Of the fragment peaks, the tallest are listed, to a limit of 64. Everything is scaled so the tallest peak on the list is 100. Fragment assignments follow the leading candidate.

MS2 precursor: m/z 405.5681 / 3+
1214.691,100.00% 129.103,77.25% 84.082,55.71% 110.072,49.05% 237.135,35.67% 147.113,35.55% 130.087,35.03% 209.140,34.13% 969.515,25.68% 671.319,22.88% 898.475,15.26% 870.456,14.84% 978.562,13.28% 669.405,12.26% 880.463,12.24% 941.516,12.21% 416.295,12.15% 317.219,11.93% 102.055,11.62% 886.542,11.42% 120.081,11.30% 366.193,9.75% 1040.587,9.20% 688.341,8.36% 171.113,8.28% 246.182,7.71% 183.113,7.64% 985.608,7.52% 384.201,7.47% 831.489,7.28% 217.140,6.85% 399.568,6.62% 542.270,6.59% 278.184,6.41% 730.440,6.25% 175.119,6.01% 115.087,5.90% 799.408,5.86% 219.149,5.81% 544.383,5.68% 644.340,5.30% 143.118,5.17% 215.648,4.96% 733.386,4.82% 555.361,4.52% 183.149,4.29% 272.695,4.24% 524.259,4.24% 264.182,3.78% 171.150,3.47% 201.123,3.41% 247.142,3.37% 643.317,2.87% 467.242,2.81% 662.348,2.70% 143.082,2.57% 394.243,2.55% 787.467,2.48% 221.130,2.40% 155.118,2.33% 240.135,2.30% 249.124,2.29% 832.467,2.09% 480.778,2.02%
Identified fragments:
ion	m/z
imm(K-NH3)	84.082
imm(E)	102.055
imm(H)	110.072
imm(F)	120.081
y1-H2O	129.103
y1-NH3	130.087
int VA-CO	143.118
y1	147.113
int VA	171.113
a2	209.140
int VF-CO	219.149
int FT-CO	221.130
b2	237.135
y2	246.182
int VF	247.142
int FT	249.124
y5-NH3++	264.182
y5++	272.695
y3	317.219
b3-H2O	366.193
b3	384.201
prec-H2O+++	399.568
b4-H2O	467.242
y9-H2O++	480.778
b5-H2O	524.259
b5	542.270
y5	544.383
a6	643.317
b6	671.319
y7	730.440
b7	799.408
y8	831.489
b8-H2O	880.463
b8	898.475
a9	941.516
b9	969.515
y9	978.562
prec	1214.691
Peptide matches:
1. HVFTGEKVAVK (confident, 99%)
Modifications: none
Chemical formula: C56H91N15O15
Theoretical neutral mass: 1213.6819 Da
Mass error: +0.5 ppm
Matched intensity: 81%
Backbone bonds with an ion: 9 of 10
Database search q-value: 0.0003
Protein match: SNF-related serine/threonine-protein kinase (SNRK, Q9NRH2)
Position in protein: 35-45
Neutral mass: 1213.682 Da
Residues the ladder does not order: H1-V2

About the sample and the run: Sample source (organism): Homo sapiens. Sample conditions: extract: MHC class I immunoprecipitated peptides. Digestion enzyme: none used. The peptides were measured on orbitrap.